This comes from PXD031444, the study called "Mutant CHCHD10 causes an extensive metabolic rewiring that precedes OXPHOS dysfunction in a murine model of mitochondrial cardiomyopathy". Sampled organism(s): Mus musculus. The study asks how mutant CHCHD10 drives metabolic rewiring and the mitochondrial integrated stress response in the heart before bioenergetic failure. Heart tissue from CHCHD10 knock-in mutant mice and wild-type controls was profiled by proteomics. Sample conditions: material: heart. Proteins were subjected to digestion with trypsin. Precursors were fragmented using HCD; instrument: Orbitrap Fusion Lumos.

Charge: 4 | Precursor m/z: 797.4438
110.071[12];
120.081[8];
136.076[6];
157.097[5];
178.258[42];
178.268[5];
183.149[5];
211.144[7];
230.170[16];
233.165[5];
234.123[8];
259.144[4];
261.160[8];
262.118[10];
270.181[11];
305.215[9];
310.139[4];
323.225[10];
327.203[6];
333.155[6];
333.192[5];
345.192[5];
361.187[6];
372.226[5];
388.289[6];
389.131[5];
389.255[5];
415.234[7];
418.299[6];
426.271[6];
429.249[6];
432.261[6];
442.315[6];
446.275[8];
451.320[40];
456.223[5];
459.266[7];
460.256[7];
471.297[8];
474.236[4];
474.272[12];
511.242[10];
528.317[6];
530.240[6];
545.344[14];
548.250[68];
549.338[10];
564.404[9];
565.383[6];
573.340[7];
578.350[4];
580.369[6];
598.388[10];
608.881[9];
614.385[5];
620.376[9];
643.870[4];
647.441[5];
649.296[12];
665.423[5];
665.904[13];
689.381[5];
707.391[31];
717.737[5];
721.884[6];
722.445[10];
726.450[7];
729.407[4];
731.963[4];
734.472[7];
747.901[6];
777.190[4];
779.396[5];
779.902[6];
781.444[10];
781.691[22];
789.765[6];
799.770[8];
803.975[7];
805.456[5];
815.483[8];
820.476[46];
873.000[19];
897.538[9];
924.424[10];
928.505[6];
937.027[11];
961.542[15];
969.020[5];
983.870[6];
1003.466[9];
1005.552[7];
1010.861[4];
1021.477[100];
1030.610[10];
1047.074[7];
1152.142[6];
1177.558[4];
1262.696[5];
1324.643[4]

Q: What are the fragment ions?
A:
| m/z | ion |
|---|---|
| 451.32 | y1 +K(+304.21) |
| 598.39 | y2 +F |
| 580.37 | y4(2+) +K(+304.21)E |
| 608.88 | y5(2+) +G |
| 665.90 | y6(2+) +N |
| 722.45 | y7(2+) +L |
| 815.48 | y8(2+) +W |
| 873.00 | y9(2+) +D |
| 937.03 | y10(2+) +Q |
| 1005.55 | y11(2+) +H |
| 789.77 | y14(3+) +PIM(+15.99) |
| 578.35 | b3 +(+304.21)-SVS |
| 707.39 | b4 +E |
| 820.48 | b5 +L |
| 1030.61 | b7 +PI |
| 721.88 | b10(2+) +M(+15.99)HQ |
| 779.40 | b11(2+) +D |
| 928.51 | y10-NH3(2+) |
| 689.38 | b4-H2O |
| 781.44 | prec-CH4SO(4+) |
| 110.07 | Imm-H |
| 120.08 | Imm-F |
| 305.22 | intact tag |
| 779.90 | b11(2+) 13C |
| 781.69 | prec-CH4SO(4+) 13C |

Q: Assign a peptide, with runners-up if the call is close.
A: (+304.21)-SVSELPIM(+15.99)HQDWLNGK(+304.21)EFK(+304.21)
Conf.: almost certain, 99%

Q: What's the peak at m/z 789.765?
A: The ion y14(3+) gives the peak at m/z 789.765; it corresponds to the last 14 residues (PIMHQDWLNGKEFK), charge 3+.

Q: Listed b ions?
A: b3, b4, b5, b7, b10 and b11.

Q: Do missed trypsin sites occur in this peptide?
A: The count is 1, after K16.